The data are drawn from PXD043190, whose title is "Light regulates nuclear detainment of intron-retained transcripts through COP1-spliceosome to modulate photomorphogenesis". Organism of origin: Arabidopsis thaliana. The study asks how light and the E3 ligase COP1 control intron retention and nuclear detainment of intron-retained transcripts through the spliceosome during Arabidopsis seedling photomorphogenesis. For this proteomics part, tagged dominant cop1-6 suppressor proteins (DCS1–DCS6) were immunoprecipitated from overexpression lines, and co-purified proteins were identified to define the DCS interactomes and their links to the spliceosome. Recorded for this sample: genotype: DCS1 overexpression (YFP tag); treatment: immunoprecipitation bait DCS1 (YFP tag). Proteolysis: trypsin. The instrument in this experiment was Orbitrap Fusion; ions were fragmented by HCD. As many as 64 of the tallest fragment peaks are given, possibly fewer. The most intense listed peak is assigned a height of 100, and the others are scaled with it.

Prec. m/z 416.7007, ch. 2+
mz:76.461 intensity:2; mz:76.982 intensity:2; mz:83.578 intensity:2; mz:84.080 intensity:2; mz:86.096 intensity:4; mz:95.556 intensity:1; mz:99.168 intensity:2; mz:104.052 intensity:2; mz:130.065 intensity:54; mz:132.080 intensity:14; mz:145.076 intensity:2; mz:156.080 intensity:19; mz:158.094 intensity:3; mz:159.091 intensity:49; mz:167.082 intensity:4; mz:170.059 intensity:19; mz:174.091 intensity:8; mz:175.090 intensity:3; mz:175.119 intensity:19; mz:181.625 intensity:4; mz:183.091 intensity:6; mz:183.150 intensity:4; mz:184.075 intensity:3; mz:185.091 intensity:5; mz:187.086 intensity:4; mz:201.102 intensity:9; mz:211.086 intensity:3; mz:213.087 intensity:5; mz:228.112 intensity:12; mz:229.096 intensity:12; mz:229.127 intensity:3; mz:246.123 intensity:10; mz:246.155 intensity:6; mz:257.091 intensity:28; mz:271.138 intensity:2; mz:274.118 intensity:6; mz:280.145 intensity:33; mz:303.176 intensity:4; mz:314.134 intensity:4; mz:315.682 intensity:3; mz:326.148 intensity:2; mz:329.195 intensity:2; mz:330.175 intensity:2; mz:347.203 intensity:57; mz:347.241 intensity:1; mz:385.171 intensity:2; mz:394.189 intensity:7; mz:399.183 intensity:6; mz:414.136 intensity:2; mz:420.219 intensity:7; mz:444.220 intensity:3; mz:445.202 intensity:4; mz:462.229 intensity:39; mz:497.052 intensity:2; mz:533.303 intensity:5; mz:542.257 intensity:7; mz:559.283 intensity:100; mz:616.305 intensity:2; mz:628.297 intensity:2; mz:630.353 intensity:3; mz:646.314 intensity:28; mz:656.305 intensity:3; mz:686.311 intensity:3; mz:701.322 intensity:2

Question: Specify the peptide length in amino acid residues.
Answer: Residue count: 7.

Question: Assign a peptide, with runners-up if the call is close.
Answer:
- WSPDTAR - high

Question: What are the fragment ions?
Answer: [(559.283, "y(5)"), (347.203, "y(3)"), (159.091, "Imm-W"), (462.229, "y(4)"), (280.145, "y(5)++"), (646.314, "y(6)"), (175.119, "y(1)"), (246.123, "a(2)"), (542.257, "y(5)-NH3"), (274.118, "b(2)"), (246.155, "y(2)"), (185.091, "internal-SP"), (213.087, "internal-PD"), (445.202, "y(4)-NH3"), (167.082, "internal-SP-H2O"), (314.134, "internal-PDT"), (444.220, "y(4)-H2O"), (158.094, "y(1)-NH3"), (229.127, "y(2)-NH3"), (330.175, "y(3)-NH3"), (271.138, "y(5)-H2O++"), (628.297, "y(6)-H2O"), (385.171, "internal-PDTA"), (329.195, "y(3)-H2O")]